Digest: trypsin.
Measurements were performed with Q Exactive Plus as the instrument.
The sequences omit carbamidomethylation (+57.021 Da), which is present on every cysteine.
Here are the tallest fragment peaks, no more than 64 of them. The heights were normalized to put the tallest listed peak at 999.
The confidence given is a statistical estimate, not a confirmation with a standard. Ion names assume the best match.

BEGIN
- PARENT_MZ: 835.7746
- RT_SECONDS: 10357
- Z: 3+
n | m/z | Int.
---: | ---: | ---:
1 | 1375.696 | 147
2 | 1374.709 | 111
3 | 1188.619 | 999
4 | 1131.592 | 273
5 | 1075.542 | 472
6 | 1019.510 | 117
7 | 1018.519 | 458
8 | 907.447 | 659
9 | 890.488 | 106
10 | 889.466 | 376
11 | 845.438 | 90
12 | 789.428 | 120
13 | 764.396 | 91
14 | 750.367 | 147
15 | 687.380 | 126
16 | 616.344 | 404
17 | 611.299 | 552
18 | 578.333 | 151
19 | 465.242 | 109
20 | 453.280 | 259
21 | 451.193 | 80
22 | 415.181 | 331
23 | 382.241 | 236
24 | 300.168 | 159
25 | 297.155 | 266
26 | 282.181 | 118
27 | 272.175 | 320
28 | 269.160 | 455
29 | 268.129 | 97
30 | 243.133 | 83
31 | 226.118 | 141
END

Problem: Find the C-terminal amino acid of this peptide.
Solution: Residue: histidine (H).

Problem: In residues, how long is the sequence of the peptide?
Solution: It has 23 residues.

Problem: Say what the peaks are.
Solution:
- y2 +LH, 269.160
- y3 +L, 382.241
- y4 +A, 453.280
- y5 +Y, 616.344
- y6 +A, 687.380
- y8 +TT, 889.466
- y9 +E, 1018.519
- y10 +I, 1131.592
- b4, 415.181
- b6 +PV, 611.299
- b9 +PQA, 907.447
- b11 +PA, 1075.542
- b12 +L, 1188.619
- b13 +W, 1374.709
- b3-H2O, 268.129
- internal PQ, 226.118
- internal IE, 243.133
- internal LW-CO, 272.175
- internal PAL, 282.181
- internal PQA, 297.155
- internal LW, 300.168
- internal PQAPA, 465.242

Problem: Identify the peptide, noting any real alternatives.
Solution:
- SPTEPVPQAPALWIETTAYALLH (confident, 99%)

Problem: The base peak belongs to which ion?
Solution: m/z 1188.619 is identified as b12, representing the first 12 residues (SPTEPVPQAPAL), charge 1+.